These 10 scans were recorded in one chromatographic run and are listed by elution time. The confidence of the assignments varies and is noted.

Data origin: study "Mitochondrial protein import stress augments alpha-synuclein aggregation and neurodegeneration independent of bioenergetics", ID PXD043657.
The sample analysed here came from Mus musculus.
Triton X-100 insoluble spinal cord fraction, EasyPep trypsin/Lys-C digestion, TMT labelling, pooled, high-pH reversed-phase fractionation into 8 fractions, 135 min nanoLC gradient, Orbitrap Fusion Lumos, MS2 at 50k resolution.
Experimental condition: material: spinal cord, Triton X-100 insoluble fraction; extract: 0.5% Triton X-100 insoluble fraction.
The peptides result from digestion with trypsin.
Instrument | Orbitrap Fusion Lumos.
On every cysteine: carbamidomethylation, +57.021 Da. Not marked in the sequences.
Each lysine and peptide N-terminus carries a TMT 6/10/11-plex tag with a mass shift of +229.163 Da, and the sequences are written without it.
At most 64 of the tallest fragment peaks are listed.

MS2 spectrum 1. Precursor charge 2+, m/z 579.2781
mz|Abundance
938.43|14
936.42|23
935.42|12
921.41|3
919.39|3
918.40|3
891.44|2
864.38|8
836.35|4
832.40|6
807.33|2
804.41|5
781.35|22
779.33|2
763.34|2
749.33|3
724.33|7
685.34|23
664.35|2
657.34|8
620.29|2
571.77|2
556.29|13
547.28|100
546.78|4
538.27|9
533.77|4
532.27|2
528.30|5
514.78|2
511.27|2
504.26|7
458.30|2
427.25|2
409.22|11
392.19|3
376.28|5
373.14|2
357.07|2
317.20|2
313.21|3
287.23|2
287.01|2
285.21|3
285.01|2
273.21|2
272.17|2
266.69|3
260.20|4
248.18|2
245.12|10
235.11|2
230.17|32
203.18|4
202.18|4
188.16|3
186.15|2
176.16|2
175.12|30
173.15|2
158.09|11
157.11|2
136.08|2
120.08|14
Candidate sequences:
  M(+15.99)GGEEFSR, 0.99
Precursor mass error: +2.7 ppm; Bond coverage: 5 of 7; Species: Mus musculus; Order not shown by the fragments: G3-E4, F6-S7
What each peak is: 120.08 F immonium; 157.11 y1-H2O; 158.09 y1-NH3; 175.12 y1; 230.17 whole tag; 245.12 y2-NH3; 373.14 internal GGEE; 392.19 y3-NH3; 409.22 y3; 427.25 b3-CH4SO; 538.27 y4; 547.28 precursor-CH4SO^2; 556.29 b4-CH4SO; 620.29 b4; 685.34 b5-CH4SO; 724.33 y6; 749.33 b5; 763.34 y7-H2O; 781.35 y7; 832.40 b6-CH4SO

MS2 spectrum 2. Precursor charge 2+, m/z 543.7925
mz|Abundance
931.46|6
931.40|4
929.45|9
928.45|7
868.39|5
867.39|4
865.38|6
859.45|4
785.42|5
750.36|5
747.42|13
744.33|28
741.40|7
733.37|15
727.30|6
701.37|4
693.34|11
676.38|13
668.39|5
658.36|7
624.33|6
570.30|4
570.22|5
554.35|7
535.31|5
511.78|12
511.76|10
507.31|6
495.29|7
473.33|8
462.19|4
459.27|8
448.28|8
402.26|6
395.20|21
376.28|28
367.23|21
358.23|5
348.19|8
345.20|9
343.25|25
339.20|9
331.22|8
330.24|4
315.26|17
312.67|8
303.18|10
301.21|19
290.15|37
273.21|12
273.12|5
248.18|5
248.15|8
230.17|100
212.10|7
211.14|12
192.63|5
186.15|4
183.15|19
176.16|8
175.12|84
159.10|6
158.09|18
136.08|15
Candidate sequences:
  LPNNEDR, 0.98
Precursor mass error: +3.3 ppm; Bond coverage: 5 of 6; Species: Mus musculus; Order not shown by the fragments: P2-N3
What each peak is: 158.09 y1-NH3; 175.12 y1; 230.17 whole tag; 273.12 y2-NH3; 290.15 y2; 315.26 a1; 343.25 b1; 554.35 b3; 570.22 internal PNNED; 668.39 b4; 727.30 y6-NH3; 744.33 y6

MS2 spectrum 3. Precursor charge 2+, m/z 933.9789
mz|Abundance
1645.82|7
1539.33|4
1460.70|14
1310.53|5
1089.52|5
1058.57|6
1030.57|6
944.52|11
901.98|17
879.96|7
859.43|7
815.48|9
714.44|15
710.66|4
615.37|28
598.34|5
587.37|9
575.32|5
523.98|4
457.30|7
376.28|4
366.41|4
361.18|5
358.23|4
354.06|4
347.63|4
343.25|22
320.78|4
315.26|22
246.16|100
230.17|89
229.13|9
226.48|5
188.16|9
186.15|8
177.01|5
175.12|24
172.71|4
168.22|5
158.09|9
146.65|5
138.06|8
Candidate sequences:
  INGTVTENM(+15.99)SLTDAR, 0.99
Precursor mass error: +4.1 ppm; Bond coverage: 11 of 14; Species: Mus musculus; Order not shown by the fragments: G3-T4, M9-S10, L11-T12
What each peak is: 158.09 y1-NH3; 175.12 y1; 229.13 y2-NH3; 230.17 whole tag; 246.16 y2; 315.26 a1; 343.25 b1; 361.18 y3; 457.30 b2; 575.32 y5; 587.37 a4; 598.34 b4-NH3; 615.37 b4; 714.44 b5; 815.48 b6; 859.43 y8-CH4SO; 901.98 precursor-CH4SO^2; 944.52 b7; 1030.57 a8; 1058.57 b8; 1089.52 y10-CH4SO; 1460.70 y14-CH4SO

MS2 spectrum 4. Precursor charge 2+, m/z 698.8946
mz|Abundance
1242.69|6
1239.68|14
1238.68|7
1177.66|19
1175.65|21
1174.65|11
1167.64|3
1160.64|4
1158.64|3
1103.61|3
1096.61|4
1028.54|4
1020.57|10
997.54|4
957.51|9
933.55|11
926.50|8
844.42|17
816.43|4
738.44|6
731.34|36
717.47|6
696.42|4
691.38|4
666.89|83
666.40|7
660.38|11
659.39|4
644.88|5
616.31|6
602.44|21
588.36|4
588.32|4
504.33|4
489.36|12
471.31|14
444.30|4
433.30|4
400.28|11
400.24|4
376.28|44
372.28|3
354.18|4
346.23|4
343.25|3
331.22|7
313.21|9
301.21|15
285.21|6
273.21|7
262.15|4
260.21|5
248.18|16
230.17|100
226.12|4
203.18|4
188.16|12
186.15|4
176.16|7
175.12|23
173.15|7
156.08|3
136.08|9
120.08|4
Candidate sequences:
  M(+15.99)SSEDLLK, 0.90
Precursor mass error: +4.4 ppm; Bond coverage: 6 of 7; Species: Mus musculus; Order not shown by the fragments: S3-E4
What each peak is: 230.17 whole tag; 376.28 y1; 400.24 b2-CH4SO; 489.36 y2; 602.44 y3; 616.31 b4-CH4SO; 666.89 precursor-CH4SO^2; 717.47 y4; 731.34 b5-CH4SO; 844.42 b6-CH4SO; 933.55 y6; 957.51 b7-CH4SO; 1020.57 y7

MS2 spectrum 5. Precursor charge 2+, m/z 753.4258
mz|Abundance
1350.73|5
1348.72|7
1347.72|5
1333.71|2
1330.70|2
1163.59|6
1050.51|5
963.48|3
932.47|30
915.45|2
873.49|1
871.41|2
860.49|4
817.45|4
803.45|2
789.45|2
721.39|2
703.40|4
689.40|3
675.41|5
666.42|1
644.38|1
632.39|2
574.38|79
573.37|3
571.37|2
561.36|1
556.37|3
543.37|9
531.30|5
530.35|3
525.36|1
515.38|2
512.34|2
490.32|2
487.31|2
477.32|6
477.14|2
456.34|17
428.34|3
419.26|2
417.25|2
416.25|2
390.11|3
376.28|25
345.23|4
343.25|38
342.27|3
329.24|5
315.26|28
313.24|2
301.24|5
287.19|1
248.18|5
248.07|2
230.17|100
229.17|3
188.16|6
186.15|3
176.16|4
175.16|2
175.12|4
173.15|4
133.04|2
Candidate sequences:
  ILSCNDPTK, 0.99
Precursor mass error: +3.0 ppm; Bond coverage: 8 of 8; Species: Mus musculus; Order not shown by the fragments: none
What each peak is: 133.04 C(cam) immonium; 230.17 whole tag; 248.07 internal SC; 315.26 a1; 343.25 b1; 376.28 y1; 390.11 internal CND; 428.34 a2; 456.34 b2; 477.14 internal SCND; 477.32 y2; 515.38 a3; 525.36 b3-H2O; 543.37 b3; 556.37 y3-H2O; 574.38 y3; 675.41 a4; 689.40 y4; 703.40 b4; 789.45 a5; 803.45 y5; 817.45 b5; 915.45 b6-NH3; 932.47 b6; 963.48 y6; 1050.51 y7; 1163.59 y8
Probable co-eluting peptide: VSDLTQAANK, 2+, precursor 752.94. Ions: 490.32 y2; 531.30 b3; 561.36 y3; 632.39 y4; 644.38 b4; 873.49 b6

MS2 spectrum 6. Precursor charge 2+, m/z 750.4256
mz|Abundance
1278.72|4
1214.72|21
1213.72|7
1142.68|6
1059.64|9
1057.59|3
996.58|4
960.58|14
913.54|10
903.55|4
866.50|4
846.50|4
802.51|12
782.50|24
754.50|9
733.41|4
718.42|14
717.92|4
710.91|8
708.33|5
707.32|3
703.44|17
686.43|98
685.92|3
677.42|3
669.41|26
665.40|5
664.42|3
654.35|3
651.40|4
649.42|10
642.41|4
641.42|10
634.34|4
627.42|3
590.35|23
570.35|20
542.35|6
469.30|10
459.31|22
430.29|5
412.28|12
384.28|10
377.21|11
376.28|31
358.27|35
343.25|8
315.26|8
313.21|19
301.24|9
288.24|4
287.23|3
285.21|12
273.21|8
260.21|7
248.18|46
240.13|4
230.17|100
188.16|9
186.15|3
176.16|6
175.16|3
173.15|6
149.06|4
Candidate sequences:
  M(+15.99)VGTVIM(+15.99)MK, 0.55
  M(+15.99)VGTVIMM(+15.99)K, 0.35
Species: Mus musculus
What each peak is for the leading candidate: 230.17 whole tag; 358.27 y1-H2O; 376.28 y1; 377.21 b1; 412.28 b2-CH4SO; 469.30 b3-CH4SO; 570.35 b4-CH4SO; 590.35 y3-CH4SO; 634.34 b4; 654.35 y3; 669.41 b5-CH4SO; 703.44 y4-CH4SO; 718.42 precursor-CH4SO^2; 733.41 b5; 782.50 b6-CH4SO; 802.51 y5-CH4SO; 846.50 b6; 866.50 y5; 903.55 y6-CH4SO; 960.58 y7-CH4SO; 1059.64 y8-CH4SO

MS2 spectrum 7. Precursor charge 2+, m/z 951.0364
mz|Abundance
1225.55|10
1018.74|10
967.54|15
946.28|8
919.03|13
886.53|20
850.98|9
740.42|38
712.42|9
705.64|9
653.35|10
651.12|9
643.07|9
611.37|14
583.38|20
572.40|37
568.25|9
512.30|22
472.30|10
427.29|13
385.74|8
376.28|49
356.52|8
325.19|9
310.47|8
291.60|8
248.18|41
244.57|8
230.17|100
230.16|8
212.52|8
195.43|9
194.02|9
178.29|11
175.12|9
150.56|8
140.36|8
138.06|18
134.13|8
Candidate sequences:
  GPAGVELNSM(+15.99)QPVK, 0.90
Precursor mass error: +4.7 ppm; Bond coverage: 6 of 13; Species: Mus musculus; Order not shown by the fragments: G1-G4, L7-N8, S9-Q11, P12-V13
What each peak is: 230.17 whole tag; 325.19 internal QPV; 376.28 y1; 427.29 a3; 512.30 b4; 572.40 y3; 583.38 a5; 611.37 b5; 712.42 a6; 740.42 b6; 919.03 precursor-CH4SO^2; 967.54 b8

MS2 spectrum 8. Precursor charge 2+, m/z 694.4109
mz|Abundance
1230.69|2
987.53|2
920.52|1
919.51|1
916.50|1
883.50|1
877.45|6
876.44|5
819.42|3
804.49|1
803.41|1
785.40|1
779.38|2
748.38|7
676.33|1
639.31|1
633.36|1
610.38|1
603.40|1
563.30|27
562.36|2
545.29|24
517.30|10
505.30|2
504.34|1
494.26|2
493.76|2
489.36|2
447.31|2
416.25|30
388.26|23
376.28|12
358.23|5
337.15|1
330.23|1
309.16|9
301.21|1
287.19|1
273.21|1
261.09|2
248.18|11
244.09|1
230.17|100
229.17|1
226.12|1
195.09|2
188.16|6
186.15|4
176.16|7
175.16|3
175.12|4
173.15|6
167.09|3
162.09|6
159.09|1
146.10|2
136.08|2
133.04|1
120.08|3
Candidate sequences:
  GEQATSLAILR, 0.90
Precursor mass error: +2.8 ppm; Bond coverage: 5 of 10; Species: Mus musculus; Order not shown by the fragments: E2-S6
What each peak is: 175.12 y1; 230.17 whole tag; 287.19 b1; 785.40 b6-H2O; 803.41 b6; 916.50 b7; 987.53 b8
Probable co-eluting peptide: QFQDAGHFDAENIK, 3+, precursor 693.36. Ions: 376.28 y1; 489.36 y2; 505.30 b2; 603.40 y3; 633.36 b3; 748.38 b4; 819.42 b5; 876.44 b6

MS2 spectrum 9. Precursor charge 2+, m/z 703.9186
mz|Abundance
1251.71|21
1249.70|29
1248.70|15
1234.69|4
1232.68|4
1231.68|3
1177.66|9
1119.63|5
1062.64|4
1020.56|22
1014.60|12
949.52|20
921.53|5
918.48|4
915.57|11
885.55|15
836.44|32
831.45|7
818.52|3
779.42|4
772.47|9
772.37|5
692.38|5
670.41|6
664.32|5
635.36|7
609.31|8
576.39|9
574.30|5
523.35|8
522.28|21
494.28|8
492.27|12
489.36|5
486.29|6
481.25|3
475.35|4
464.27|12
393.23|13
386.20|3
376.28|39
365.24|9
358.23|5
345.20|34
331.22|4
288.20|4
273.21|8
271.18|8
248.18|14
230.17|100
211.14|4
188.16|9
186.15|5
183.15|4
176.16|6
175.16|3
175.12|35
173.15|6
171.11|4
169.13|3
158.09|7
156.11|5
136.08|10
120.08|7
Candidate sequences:
  YELGSGLAVLR, 0.99
Precursor mass error: +6.7 ppm; Bond coverage: 10 of 10; Species: Mus musculus; Order not shown by the fragments: none
What each peak is: 136.08 Y immonium; 158.09 y1-NH3; 175.12 y1; 230.17 whole tag; 271.18 y2-NH3; 288.20 y2; 358.23 y7^2; 365.24 a1; 393.23 b1; 494.28 a2; 522.28 b2; 635.36 b3; 692.38 b4; 772.47 y8; 779.42 b5; 836.44 b6; 885.55 y9; 921.53 a7; 949.52 b7; 1014.60 y10; 1020.56 b8; 1119.63 b9

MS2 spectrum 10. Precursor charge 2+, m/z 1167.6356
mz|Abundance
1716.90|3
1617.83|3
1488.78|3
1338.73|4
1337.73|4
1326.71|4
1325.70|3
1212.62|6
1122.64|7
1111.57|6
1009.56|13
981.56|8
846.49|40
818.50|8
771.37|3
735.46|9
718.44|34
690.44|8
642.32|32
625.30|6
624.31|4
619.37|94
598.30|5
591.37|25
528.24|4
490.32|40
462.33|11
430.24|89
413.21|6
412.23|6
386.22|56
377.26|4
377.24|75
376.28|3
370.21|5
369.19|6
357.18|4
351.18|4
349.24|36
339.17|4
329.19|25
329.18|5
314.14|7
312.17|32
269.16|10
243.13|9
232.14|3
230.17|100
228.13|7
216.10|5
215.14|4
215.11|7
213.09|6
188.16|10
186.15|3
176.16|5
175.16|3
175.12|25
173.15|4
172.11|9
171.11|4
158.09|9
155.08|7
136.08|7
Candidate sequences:
  FLEVQYLTGGLIEPDTPGR, 0.99
Precursor mass error: +4.1 ppm; Bond coverage: 15 of 18; Species: Mus musculus; Order not shown by the fragments: P14-D15
What each peak is: 136.08 Y immonium; 155.08 internal PG; 158.09 y1-NH3; 171.11 internal GL; 175.12 y1; 213.09 internal PD; 215.11 y2-NH3; 215.14 internal LT; 216.10 internal TGG; 228.13 internal VQ; 230.17 whole tag; 232.14 y2; 243.13 internal LE; 312.17 y3-NH3; 314.14 internal PDT; 329.18 internal LTGG; 329.19 y3; 339.17 internal EVQ-H2O; 349.24 a1; 357.18 internal EVQ; 377.24 b1; 412.23 y4-H2O; 413.21 y4-NH3; 430.24 y4; 462.33 a2; 490.32 b2; 528.24 y5-NH3; 591.37 a3; 619.37 b3; 624.31 y6-H2O; 625.30 y6-NH3; 642.32 y6; 690.44 a4; 718.44 b4; 771.37 y7; 818.50 a5; 846.49 b5; 981.56 a6; 1009.56 b6; 1111.57 y11; 1122.64 b7; 1212.62 y12; 1325.70 y13; 1326.71 y13+i; 1337.73 b10; 1338.73 b10+i; 1488.78 y14